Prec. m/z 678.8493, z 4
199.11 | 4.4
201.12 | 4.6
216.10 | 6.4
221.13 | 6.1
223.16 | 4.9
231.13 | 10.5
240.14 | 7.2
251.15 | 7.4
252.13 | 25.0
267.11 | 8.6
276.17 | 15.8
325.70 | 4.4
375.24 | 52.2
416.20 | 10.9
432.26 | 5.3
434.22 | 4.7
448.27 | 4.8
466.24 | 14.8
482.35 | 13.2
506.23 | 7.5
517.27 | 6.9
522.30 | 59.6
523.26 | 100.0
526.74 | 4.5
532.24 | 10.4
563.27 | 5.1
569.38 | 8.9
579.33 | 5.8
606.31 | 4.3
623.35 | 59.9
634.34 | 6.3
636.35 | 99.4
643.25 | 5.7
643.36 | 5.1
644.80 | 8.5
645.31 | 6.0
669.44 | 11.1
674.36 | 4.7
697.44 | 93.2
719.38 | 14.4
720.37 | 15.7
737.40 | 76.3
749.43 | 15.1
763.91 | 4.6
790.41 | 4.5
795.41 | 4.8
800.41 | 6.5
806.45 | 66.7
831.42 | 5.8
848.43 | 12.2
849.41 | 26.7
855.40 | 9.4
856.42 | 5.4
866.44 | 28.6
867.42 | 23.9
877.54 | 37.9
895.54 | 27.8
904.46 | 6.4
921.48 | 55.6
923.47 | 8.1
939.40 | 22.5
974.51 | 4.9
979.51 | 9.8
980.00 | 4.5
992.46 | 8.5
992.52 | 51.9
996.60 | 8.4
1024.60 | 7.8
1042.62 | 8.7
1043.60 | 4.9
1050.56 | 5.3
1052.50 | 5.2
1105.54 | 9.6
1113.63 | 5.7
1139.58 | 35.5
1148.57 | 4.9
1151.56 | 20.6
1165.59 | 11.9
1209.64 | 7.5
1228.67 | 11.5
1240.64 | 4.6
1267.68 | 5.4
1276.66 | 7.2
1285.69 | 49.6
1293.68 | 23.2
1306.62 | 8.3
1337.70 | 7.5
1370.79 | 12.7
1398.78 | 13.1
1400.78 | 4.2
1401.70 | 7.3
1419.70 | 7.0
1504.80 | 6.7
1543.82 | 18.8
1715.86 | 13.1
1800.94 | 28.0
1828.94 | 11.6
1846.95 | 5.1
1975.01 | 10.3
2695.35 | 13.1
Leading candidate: EKHEGGFD(cam)LVHIKDALENTFVTR, less likely, 30%; else EKH(cam)EGGFDLVHIKDALENTFVTR, less likely, 30%; else EKHE(cam)GGFDLVHIKDALENTFVTR, less likely, 5%
Precursor neutral mass: 2711.368 Da
Peak identities under the best match: 737.40 = y6, 623.35 = y5, 522.30 = y4, 375.24 = y3, 866.44 = y7, 849.41 = y7-NH3, 1293.68 = y11, 939.40 = b8-H2O, 1151.56 = b10-H2O, 1543.82 = y13, 276.17 = y2, 720.37 = y6-NH3, 719.38 = y6-H2O, 1715.86 = b15-H2O, 848.43 = y7-H2O, 1165.59 = y10, 1828.94 = b16-H2O, 979.51 = y8, 644.80 = b11-H2O++, 1306.62 = b11, 506.23 = b4-H2O, 1401.70 = b12-H2O, 240.14 = b2-H2O, 1276.66 = y11-NH3, 1419.70 = b12, 517.27 = y9-NH3++, 1050.56 = y9, 1846.95 = b16, 1148.57 = y10-NH3, 674.36 = prec-H2O++++, 763.91 = y13-NH3++, 526.74 = b9-H2O++

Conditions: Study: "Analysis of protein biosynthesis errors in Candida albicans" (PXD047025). Organism: Candida albicans. Experimental condition: strain: T0; genotype: wild type; material: cells; medium: YPD; time: exponential phase (OD 1.0-1.5). Cleaved with trypsin. Spectra from Q Exactive.